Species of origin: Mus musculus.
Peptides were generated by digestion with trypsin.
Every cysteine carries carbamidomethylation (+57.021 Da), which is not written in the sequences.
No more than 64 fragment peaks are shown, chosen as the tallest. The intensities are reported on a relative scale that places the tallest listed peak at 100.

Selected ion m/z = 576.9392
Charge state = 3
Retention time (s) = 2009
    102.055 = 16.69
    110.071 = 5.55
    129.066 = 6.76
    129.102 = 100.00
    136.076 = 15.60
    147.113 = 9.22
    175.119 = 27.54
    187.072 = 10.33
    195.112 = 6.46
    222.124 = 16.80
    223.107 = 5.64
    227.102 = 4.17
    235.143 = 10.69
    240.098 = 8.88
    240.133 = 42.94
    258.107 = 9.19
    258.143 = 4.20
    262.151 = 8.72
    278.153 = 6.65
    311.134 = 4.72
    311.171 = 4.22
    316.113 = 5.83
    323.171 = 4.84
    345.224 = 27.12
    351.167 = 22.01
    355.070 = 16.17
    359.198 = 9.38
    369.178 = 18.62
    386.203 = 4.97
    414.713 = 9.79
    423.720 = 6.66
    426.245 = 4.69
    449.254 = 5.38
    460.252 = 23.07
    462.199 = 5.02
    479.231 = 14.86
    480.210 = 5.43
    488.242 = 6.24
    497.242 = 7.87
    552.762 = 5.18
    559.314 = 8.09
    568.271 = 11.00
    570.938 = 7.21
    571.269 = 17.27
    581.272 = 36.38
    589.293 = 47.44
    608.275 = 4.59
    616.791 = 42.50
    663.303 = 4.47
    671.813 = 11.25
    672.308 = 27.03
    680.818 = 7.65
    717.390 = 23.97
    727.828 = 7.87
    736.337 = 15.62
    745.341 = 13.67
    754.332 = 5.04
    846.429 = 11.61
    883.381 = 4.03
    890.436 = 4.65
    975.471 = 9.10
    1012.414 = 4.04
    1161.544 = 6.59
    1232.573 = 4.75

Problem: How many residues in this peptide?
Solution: Its length is 15 residues.

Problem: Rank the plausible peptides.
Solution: {"(pyro)-QKEQAGEEEKEDAVR": "firm"}

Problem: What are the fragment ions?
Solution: imm. E at 102.055, internal AG at 129.066, y1 at 175.119, internal GE at 187.072, b2-18 at 222.124, b2-17 at 223.107, internal EQ-18 at 240.098, b2 at 240.133, internal EQ at 258.107, internal KE at 258.143, internal GEE at 316.113, y3 at 345.224, b3-18 at 351.167, y6^2 at 359.198, b3 at 369.178, internal KEQ at 386.203, y7-18^2 at 414.713, y7^2 at 423.720, y4 at 460.252, b4-18 at 479.231, b4-17 at 480.210, y8^2 at 488.242, b4 at 497.242, y9^2 at 552.762, b5 at 568.271, precursor-18^3 at 570.938, precursor-17^3 at 571.269, y10^2 at 581.272, y5 at 589.293, b6-17 at 608.275, y11^2 at 616.791, y12-18^2 at 671.813, y12-17^2 at 672.308, y12^2 at 680.818, y6 at 717.390, y13^2 at 745.341, b7 at 754.332, y7 at 846.429, b8 at 883.381, y8 at 975.471, b9 at 1012.414, y10 at 1161.544, y11 at 1232.573

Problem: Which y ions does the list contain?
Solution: y1, y3, y4, y5, y6, y7, y8, y9, y10, y11, y12 and y13.